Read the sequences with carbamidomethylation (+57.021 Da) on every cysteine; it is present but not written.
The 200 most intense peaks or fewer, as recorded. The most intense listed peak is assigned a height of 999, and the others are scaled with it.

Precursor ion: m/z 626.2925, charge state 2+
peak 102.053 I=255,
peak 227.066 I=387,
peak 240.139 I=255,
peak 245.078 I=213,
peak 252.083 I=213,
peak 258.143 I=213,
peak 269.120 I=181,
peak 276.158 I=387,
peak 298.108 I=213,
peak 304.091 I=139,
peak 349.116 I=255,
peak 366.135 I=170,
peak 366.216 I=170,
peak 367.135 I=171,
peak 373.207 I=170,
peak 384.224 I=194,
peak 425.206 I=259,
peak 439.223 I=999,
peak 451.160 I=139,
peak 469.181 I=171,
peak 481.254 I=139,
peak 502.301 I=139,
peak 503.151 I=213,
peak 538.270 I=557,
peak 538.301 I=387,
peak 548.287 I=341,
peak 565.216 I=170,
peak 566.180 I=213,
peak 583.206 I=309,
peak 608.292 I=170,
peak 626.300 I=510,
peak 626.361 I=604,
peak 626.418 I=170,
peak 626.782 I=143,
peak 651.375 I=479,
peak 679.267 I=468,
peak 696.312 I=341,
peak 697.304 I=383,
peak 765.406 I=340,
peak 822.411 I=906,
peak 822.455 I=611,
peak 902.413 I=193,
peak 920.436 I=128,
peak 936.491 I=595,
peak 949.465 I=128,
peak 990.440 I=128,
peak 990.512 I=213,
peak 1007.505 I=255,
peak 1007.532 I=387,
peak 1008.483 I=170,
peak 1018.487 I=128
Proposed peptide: EDANGNIVYEK
Certainty: secure
PTMs: none
Molecular formula: C53H82N14O21
Precursor error: -5.9 ppm
Explained intensity: 44%
Bond coverage: 8 of 10
From protein: Transmembrane glycoprotein NMB (GPNMB, Q14956)
Residues: 108-118
Species: Homo sapiens
Order taken from the database: E1-D2, E10-K11
Fragment annotation: 439.223 is y(3), 822.455 is y(7), 936.491 is y(8), 626.300 is precursor++, 651.375 is y(5), 227.066 is b(2)-H2O, 276.158 is y(2), 538.301 is y(4), 696.312 is b(7)-H2O, 765.406 is y(6), 583.206 is b(6)-H2O, 1007.505 is y(9), 990.512 is y(9)-NH3, 245.078 is b(2), 258.143 is y(2)-H2O, 298.108 is b(3)-H2O, 384.224 is int GNIV

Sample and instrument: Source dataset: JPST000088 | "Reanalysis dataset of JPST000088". Sample source (organism): Homo sapiens. Digest: trypsin. Instrument used: TripleTOF 5600.